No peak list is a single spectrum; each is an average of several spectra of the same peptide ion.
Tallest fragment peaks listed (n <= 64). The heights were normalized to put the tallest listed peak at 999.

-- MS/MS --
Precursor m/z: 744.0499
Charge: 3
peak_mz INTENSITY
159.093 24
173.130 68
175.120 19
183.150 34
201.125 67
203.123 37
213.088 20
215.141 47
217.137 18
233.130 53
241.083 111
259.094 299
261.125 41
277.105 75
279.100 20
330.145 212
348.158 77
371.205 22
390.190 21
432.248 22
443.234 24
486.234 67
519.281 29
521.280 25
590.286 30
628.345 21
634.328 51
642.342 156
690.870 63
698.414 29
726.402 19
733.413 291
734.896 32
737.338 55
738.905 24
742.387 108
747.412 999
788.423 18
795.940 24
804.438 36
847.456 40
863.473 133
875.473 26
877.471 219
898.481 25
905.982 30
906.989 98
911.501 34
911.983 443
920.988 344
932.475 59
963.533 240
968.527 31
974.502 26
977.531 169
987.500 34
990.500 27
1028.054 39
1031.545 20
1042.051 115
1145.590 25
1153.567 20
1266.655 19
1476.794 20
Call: VRDDANTLRIEPLPYSLEE
Match confidence: 0.99
Modified residues: none
Elemental formula: C97H156N26O34
Calculated mass: 2229.1277 Da
Peak identities:
747.41,b13²⁺
911.98,b16-H2O²⁺
920.99,b16²⁺
259.09,y2-H2O
877.47,b15²⁺
330.15,internal PYS-H2O
977.53,b17²⁺
642.34,b11²⁺
1042.05,b18²⁺
348.16,internal PYS
277.11,y2
173.13,internal SL-CO
201.13,internal SL
486.23,b4
690.87,b12²⁺
737.34,y6
233.13,internal PY-CO
215.14,internal TL
261.13,internal PY
968.53,b17-H2O²⁺
590.29,internal PYSLE
521.28,b9²⁺
795.94,b14²⁺
738.91,b13-NH3²⁺
371.21,b3
390.19,y3
1476.79,b13-NH3
1266.66,b11-NH3

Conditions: The biological material was derived from Escherichia coli. Spectra were acquired by HCD fragmentation.